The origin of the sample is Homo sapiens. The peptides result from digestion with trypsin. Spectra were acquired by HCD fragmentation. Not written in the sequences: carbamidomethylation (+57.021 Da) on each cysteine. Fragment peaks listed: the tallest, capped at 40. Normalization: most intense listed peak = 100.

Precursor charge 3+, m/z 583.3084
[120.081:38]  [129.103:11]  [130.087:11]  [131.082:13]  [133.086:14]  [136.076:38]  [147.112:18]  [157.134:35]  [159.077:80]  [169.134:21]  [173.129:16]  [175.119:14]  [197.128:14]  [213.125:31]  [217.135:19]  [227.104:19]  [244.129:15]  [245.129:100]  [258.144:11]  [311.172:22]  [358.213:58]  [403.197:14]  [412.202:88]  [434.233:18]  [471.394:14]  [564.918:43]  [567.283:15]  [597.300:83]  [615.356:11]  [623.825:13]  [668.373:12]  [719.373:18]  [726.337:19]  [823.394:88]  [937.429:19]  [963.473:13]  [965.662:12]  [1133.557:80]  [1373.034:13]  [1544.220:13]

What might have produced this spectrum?
SAVPFLPVNPEYSATR, confident

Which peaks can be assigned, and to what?
imm(F) (120.081), a2+ (131.082), imm(Y) (136.076), b2+ (159.077), internal VP-CO (169.134), y1+ (175.119), internal VP (197.128), internal PF-CO (217.135), internal PE (227.104), internal PF (245.129), b3+ (258.144), internal PVN (311.172), internal PFL (358.213), y7-H2O++ (403.197), y7++ (412.202), y4+ (434.233), y10++ (567.283), y5+ (597.300), b6+ (615.356), y11++ (623.825), internal PFLPVN (668.373), y6+ (726.337), y7+ (823.394), y8+ (937.429), y10+ (1133.557)

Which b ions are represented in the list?
b2, b3 and b6.